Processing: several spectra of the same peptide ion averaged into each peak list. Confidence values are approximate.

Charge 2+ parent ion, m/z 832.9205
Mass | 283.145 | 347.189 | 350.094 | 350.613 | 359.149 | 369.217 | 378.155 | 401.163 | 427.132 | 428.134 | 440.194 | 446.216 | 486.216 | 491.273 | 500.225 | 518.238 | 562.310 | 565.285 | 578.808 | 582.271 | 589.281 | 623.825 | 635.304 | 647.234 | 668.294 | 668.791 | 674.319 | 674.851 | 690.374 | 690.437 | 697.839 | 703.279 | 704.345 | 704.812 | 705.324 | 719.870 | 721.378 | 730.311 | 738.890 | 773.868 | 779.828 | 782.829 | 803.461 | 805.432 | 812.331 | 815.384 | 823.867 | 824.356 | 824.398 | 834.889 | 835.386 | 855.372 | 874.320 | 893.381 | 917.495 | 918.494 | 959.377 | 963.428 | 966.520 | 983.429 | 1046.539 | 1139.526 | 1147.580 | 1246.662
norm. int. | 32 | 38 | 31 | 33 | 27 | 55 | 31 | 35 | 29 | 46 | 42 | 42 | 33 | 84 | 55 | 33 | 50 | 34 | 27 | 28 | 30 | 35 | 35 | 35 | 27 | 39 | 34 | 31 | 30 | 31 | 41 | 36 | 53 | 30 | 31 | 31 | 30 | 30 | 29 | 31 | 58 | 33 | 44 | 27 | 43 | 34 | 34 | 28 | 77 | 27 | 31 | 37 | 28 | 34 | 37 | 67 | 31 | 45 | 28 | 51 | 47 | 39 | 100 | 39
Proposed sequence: STETVTENLQAGSSLK
ID confidence: 99%
Explained intensity: 31%; Cleavages seen: 9 of 15; Order not fixed by the main ion series: S1-T2, E3-T4, G12-K16
Ion assignments: 1147.580 y11; 491.273 y5; 824.398 precursor-NH3++; 500.225 b5-H2O; 562.310 y6; 1046.539 y10; 803.461 y8; 1246.662 y12; 917.495 y9; 401.163 b4-H2O; 623.825 y12++; 565.285 y11-H2O++; 518.238 b5; 730.311 b7-H2O; 690.374 y7; 738.890 y14++

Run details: Taxon: Zea mays. Fragmentation: CID.